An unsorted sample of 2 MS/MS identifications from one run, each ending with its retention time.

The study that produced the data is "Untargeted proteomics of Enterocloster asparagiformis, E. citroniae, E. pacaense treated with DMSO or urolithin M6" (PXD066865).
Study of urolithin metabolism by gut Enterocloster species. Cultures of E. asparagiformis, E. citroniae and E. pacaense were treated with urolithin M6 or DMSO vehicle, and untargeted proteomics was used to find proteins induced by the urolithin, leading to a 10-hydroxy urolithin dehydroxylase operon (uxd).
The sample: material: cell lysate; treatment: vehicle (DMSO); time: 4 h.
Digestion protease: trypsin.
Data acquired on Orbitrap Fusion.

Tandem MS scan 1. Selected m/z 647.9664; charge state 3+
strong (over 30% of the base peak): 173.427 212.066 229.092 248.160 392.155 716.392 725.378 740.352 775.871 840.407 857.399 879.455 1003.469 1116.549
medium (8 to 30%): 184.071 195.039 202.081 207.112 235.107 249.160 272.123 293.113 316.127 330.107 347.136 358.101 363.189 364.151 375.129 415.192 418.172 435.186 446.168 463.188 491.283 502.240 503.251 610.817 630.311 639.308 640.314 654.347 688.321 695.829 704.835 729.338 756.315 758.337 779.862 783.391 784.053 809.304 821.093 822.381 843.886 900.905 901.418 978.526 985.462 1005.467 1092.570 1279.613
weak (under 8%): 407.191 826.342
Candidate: NNYAAEYIYN[+0.9840]AYKDTK
ID confidence: high, 99%
Peak annotations: 207.112 int YA-CO; 212.066 b2-NH3; 229.092 b2; 235.107 int YA; 248.160 y2; 272.123 int AAE; 293.113 int EY; 363.189 y3; 364.151 int AEY; 375.129 b3-NH3; 392.155 b3; 407.191 int YKD; 435.186 int YAAE; 446.168 b4-NH3; 463.188 b4; 491.283 y4; 502.240 y8²⁺; 640.314 y10²⁺; 654.347 y5; 695.829 y11-H2O²⁺; 704.835 y11²⁺; 725.378 y6; 740.352 y12²⁺; 775.871 y13²⁺; 809.304 b7-NH3; 826.342 b7; 840.407 y7; 857.399 y14²⁺; 985.462 y8-H2O; 1003.469 y8; 1116.549 y9; 1279.613 y10
Eluted at 81.8 min

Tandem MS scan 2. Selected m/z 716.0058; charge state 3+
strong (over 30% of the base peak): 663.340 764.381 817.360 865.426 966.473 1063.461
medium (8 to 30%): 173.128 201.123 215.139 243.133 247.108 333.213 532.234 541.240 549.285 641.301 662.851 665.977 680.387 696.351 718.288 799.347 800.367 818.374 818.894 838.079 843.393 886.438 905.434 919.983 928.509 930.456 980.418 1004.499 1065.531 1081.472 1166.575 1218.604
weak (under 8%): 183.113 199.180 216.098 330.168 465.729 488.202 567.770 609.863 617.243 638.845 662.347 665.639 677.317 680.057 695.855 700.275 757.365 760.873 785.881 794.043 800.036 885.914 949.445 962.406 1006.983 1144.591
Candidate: DDKEETVYTVTTTNTDSVK
ID confidence: high, 99%
Peak annotations: 173.128 int TV-CO; 183.113 int TV-H2O; 201.123 int TV; 216.098 int TN; 330.168 int ETV; 333.213 y3; 488.202 b4; 532.234 b9-H2O²⁺; 541.240 b9²⁺; 549.285 y5; 617.243 b5; 641.301 b11²⁺; 663.340 y6; 700.275 b6-H2O; 718.288 b6; 764.381 y7; 799.347 b7-H2O; 817.360 b7; 865.426 y8; 885.914 y16-NH3²⁺; 949.445 y9-NH3; 962.406 b8-H2O; 966.473 y9; 980.418 b8; 1006.983 y18-H2O²⁺; 1063.461 b9-H2O; 1065.531 y10; 1081.472 b9; 1166.575 y11
Eluted at 71.0 min